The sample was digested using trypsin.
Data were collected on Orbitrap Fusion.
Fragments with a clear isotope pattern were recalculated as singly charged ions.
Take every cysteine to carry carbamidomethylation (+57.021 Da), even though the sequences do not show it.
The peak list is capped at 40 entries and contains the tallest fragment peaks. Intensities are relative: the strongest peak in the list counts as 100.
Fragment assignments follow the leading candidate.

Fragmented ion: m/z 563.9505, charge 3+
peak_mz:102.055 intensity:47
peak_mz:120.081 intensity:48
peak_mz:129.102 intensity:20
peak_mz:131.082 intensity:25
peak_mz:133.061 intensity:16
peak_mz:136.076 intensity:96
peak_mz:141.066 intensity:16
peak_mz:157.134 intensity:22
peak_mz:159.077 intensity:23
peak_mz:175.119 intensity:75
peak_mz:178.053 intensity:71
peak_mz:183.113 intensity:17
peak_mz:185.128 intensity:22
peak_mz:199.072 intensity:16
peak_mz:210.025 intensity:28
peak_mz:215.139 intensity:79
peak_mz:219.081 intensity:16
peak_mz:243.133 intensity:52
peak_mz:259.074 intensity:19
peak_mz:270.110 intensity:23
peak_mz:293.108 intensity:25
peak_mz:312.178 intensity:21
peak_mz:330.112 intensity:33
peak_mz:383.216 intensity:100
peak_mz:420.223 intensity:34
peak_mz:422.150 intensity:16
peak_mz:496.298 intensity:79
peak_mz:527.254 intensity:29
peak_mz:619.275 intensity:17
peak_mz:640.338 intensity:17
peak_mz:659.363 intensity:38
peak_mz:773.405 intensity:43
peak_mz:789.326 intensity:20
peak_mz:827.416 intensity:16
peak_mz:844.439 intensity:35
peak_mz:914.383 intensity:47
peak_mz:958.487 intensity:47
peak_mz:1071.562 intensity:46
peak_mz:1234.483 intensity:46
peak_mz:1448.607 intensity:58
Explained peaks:
- y1 +R, 175.119
- y2 +H, 312.178
- y3 +A, 383.216
- y4 +I, 496.298
- y5 +Y, 659.363
- y6 +N, 773.405
- y7 +A, 844.439
- y8 +N, 958.487
- y9 +L, 1071.562
- b2 +AS, 159.077
- b6, 619.275
- y7-NH3, 827.416
- b2-H2O, 141.066
- b3-H2O, 270.110
- a2, 131.082
- internal AI-CO, 157.134
- internal AI, 185.128
- internal M(ox)A, 219.081
- immonium E, 102.055
- immonium Y, 136.076
Sequence: ASEM(ox)AILNANYIAHR (99%)
Chemical formula: C72H116N22O23S; Calculated monoisotopic mass: 1688.8304 Da; Precursor mass error: -0.5 ppm; Matched intensity: 54%; Bond coverage: 10 of 14; Stretches of unproven order: A1-S2, E3-I6